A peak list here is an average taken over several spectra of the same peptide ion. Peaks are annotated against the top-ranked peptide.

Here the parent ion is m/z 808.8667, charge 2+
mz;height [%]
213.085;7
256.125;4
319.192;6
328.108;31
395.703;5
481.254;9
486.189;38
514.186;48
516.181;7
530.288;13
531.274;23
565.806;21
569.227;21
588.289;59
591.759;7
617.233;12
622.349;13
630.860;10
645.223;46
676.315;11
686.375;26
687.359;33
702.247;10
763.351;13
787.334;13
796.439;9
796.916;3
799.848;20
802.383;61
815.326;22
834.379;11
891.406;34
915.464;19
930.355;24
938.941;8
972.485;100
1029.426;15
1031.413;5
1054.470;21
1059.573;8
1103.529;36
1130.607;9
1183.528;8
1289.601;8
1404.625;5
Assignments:
972.485: y10+
802.383: y8+
588.289: y6+
514.186: b4+
645.223: b5+
486.189: a4+
1103.529: y11+
687.359: y7+
328.108: b3+
930.355: b8+
531.274: y5+
815.326: b7+
799.848: p-H2O++
915.464: y9+
1029.426: b9+
787.334: a7+
617.233: a5+
702.247: b6+
1289.601: y12+
213.085: b2+
319.192: y3+
1404.625: y13+
Match: PDDWMGLDVGPDATK - 99%
Modified residues: none
Calculated monoisotopic mass: 1615.7188 Da
Backbone bonds with an ion: 10 of 14

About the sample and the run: Material from Zea mays was analysed. The experiment used CID for fragmentation.